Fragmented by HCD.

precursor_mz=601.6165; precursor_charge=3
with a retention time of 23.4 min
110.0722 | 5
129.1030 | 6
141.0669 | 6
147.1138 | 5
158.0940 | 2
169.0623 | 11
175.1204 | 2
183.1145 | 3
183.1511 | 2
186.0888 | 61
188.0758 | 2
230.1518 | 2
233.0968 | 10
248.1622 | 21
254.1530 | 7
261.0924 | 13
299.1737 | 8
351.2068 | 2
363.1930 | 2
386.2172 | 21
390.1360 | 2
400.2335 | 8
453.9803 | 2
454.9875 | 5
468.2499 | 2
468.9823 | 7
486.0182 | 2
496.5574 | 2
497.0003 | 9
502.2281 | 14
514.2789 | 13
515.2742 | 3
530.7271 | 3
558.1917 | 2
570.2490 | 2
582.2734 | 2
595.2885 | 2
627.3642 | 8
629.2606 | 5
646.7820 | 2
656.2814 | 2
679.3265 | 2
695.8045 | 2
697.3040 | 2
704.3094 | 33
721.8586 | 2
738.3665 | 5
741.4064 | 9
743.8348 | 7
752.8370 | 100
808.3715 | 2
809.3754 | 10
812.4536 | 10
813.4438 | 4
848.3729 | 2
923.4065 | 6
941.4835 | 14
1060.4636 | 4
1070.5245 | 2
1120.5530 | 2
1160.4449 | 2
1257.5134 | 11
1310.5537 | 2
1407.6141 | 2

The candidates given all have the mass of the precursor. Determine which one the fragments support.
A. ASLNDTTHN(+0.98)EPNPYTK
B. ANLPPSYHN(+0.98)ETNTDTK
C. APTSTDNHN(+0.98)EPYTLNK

B; ANLPPSYHN(+0.98)ETNTDTK. Count of matched b and y ions: 2 for A, 14 for B and 1 for C.

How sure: 99%
Ions assigned: 110.0722 -> imm(H), 129.1030 -> y1-H2O, 147.1138 -> y1, 158.0940 -> a2, 169.0623 -> b2-NH3, 186.0888 -> b2, 230.1518 -> y2-H2O, 248.1622 -> y2, 299.1737 -> b3, 363.1930 -> y3, 502.2281 -> y13+++, 582.2734 -> internal PPSYH, 646.7820 -> y11-H2O++, 679.3265 -> y6, 695.8045 -> y12-NH3++, 697.3040 -> internal PPSYHN(+0.98), 704.3094 -> y12++, 743.8348 -> y13-H2O++, 752.8370 -> y13++, 808.3715 -> y7, 809.3754 -> y14++, 923.4065 -> y8, 1060.4636 -> y9, 1310.5537 -> y11, 1407.6141 -> y12